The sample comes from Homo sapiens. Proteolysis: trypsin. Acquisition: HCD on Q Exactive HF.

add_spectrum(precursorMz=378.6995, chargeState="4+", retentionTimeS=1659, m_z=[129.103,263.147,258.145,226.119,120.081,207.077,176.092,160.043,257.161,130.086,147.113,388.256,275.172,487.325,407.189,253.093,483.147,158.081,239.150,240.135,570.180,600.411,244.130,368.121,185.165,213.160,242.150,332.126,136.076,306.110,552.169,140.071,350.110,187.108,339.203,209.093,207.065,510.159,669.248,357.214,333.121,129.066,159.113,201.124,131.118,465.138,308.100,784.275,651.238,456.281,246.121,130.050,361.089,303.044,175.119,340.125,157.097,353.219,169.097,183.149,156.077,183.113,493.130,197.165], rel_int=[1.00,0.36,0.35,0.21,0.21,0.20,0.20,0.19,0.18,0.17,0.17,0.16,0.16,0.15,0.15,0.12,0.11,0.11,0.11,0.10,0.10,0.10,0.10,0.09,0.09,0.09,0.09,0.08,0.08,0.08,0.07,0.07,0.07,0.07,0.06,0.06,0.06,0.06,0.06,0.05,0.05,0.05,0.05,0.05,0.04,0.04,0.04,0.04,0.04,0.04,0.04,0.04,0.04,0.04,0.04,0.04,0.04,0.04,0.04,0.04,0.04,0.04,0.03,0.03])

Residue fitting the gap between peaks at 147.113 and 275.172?
The interval measures 128.059 and matches glutamine (Q), residue mass 128.059.

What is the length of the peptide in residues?
Its length is 13 residues.

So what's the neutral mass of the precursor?
1510.769 Da, the result of (m/z minus 1.00728) times 4.

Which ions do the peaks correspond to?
[(129.103, "y1-H2O+"), (130.086, "y1-NH3+"), (147.113, "y1+"), (257.161, "y2-H2O+"), (258.145, "y2-NH3+"), (275.172, "y2+"), (340.125, "a3+"), (350.110, "b3-H2O+"), (357.214, "int. DKI"), (368.121, "b3+"), (388.256, "y3+"), (456.281, "int. VDKI"), (465.138, "b4-H2O+"), (483.147, "b4+"), (487.325, "y4+"), (552.169, "b5-H2O+"), (570.180, "b5+"), (600.411, "y5+"), (651.238, "b6-H2O+"), (669.248, "b6+"), (784.275, "b7+")]

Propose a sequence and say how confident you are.
DDHDSVDKIVIQK (prob. 0.99)

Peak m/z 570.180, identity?
For m/z 570.180, the assignment is b5+: the first 5 residues (DDHDS), charge 1+.

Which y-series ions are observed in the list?
y1, y2, y3, y4 and y5.